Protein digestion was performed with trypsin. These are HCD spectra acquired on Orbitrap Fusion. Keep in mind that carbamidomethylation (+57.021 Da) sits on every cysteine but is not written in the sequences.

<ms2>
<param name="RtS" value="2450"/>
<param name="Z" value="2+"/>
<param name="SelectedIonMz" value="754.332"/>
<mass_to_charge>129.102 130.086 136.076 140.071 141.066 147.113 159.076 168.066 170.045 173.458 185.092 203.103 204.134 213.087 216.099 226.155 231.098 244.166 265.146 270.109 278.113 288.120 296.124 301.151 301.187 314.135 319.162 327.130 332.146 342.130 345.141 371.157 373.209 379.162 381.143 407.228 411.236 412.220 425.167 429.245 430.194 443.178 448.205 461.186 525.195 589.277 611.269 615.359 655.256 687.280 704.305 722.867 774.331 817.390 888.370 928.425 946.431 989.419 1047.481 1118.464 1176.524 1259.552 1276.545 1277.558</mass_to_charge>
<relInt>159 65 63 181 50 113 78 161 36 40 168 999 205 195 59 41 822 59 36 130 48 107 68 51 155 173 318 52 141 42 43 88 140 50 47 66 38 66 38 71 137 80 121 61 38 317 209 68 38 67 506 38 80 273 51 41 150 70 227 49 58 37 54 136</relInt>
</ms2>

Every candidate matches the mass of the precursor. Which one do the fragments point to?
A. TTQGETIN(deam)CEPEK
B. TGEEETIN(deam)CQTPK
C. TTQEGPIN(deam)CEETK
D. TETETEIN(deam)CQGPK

TETETEIN(deam)CQGPK, listed as D. A count of matched b and y ions gives 3 for A, 4 for B, 2 for C and 14 for D.

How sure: 0.99
Peak identities:
147.11 y1
244.17 y2
301.19 y3
429.25 y4
589.28 y5
704.31 y6
817.39 y7
946.43 y8
1047.48 y9
1176.52 y10
1277.56 y11
231.10 b2
332.15 b3
461.19 b4
129.10 y1-H2O
130.09 y1-NH3
226.16 y2-H2O
411.24 y4-H2O
412.22 y4-NH3
687.28 y6-NH3
928.43 y8-H2O
1259.55 y11-H2O
213.09 b2-H2O
314.14 b3-H2O
443.18 b4-H2O
203.10 a2